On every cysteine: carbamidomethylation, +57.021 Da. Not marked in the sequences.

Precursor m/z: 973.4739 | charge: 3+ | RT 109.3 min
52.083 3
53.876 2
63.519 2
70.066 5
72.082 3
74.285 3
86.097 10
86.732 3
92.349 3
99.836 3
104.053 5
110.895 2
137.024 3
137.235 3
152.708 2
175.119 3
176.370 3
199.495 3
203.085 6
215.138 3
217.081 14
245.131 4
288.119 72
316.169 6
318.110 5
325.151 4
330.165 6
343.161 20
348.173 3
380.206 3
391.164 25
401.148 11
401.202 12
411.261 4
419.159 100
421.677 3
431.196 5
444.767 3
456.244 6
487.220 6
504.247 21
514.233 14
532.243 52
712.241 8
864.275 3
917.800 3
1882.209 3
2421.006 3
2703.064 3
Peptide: TDAMIPTIVDAEGNAVDTSKPCLTGWR, 60%
Neutral mass: 2917.400 Da
Fragment matches: 70.066 is P immonium | 72.082 is V immonium | 86.097 is L/I immonium | 104.053 is M immonium | 175.119 is y1 | 203.085 is internal-AM | 215.138 is internal-TI | 217.081 is b2 | 245.131 is internal-MI | 288.119 is b3 | 316.169 is internal-AMI | 318.110 is internal-DAM | 391.164 is a4 | 401.148 is b4-H2O | 411.261 is internal-PTIV | 419.159 is b4 | 431.196 is internal-DAMI | 504.247 is a5 | 514.233 is b5-H2O | 532.243 is b5

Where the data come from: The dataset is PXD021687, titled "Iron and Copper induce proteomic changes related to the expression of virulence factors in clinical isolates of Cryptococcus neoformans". Taxonomy: Cryptococcus neoformans VNI. The peptides result from digestion with trypsin. Spectrometer: Q Exactive HF.